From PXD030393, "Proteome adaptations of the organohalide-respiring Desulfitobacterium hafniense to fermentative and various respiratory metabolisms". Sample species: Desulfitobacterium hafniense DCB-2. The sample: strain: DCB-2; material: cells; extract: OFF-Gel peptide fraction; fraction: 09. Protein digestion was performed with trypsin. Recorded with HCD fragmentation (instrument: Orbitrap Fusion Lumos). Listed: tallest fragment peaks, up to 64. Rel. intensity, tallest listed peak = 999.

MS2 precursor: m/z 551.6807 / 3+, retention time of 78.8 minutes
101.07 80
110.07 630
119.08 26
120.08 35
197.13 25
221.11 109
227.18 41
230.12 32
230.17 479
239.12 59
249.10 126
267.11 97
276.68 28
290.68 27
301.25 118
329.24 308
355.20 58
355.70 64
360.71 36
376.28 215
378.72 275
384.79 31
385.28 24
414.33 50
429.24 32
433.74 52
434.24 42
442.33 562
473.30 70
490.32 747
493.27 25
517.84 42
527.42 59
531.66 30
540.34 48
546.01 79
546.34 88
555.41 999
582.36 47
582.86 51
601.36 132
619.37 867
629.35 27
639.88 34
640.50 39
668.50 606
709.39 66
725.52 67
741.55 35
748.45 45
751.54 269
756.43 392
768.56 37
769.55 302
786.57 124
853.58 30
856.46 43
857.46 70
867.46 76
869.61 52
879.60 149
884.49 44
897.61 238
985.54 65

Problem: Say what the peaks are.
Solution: 376.28 is y1 +K[TMT6plex] | 490.32 is y2 +N | 619.37 is y3 +E | 756.43 is y4 +H | 378.72 is y4 2+ | 884.49 is y5 +Q | 985.54 is y6 +T | 493.27 is y6 2+ | 329.24 is b1 +[TMT6plex]-V | 442.33 is b2 +I | 555.41 is b3 +L | 668.50 is b4 +L | 769.55 is b5 +T | 897.61 is b6 +Q | 517.84 is b7 2+ +H | 582.36 is b8 2+ +E | 473.30 is y2-NH3 | 601.36 is y3-H2O | 867.46 is y5-NH3 | 433.74 is y5-H2O 2+ | 434.24 is y5-NH3 2+ | 751.54 is b5-H2O | 879.60 is b6-H2O | 301.25 is a1 | 414.33 is a2 | 527.42 is a3 | 640.50 is a4 | 741.55 is a5 | 869.61 is a6 | 546.01 is precursor-NH3 3+ | 227.18 is int. IL | 230.12 is int. TQ | 239.12 is int. HE-CO | 249.10 is int. HE-H2O | 267.11 is int. HE | 101.07 is imm Q | 110.07 is imm H | 230.17 is intact tag | 546.34 is precursor-NH3 3+ M+1 | 582.86 is b8 2+ M+1

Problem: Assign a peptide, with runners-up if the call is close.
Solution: [TMT6plex]-VILLTQHENK[TMT6plex] - confident, 99%

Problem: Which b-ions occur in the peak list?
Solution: b1, b2, b3, b4, b5, b6, b7 and b8.

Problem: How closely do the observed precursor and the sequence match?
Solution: Computed m/z 551.6748, giving +10.6 ppm error.

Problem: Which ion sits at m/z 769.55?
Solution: The signal at m/z 769.55 is annotated b5: the first 5 residues (VILLT), charge 1+.